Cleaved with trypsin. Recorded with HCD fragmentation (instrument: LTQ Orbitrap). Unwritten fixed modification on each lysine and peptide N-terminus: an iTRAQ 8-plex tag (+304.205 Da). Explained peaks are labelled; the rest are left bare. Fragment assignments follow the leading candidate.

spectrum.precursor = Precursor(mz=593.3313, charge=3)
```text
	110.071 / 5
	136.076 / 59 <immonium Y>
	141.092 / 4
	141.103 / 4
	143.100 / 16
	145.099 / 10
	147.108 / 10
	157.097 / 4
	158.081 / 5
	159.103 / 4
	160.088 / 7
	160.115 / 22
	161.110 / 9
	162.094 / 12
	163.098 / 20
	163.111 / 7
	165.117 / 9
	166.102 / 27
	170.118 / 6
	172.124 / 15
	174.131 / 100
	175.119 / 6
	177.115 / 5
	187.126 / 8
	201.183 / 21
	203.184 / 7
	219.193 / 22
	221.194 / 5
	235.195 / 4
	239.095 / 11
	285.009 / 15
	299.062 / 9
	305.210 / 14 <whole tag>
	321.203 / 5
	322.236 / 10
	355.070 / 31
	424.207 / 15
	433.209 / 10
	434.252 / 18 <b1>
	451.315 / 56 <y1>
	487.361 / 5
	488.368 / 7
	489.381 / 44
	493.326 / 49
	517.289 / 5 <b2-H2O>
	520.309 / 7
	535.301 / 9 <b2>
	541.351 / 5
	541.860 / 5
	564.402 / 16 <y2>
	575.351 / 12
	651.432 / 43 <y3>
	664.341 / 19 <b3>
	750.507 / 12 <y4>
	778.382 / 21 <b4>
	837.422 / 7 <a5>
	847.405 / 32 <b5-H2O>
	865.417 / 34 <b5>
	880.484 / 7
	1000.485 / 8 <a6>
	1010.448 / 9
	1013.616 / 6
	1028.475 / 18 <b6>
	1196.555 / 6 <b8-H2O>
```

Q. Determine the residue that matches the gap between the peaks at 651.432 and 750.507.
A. The spacing comes out at 99.075. That corresponds to valine (V), residue mass 99.068.

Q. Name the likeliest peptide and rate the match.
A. ETENSYVSLK
Posterior probability: 99%

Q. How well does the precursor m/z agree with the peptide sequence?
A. Theoretical m/z 593.3312; mass error +0.1 ppm.

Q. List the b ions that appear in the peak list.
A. b1, b2, b3, b4, b5 and b6.

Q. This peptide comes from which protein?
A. Pentraxin family member (CRP, C4T8B4), residues 33 to 42.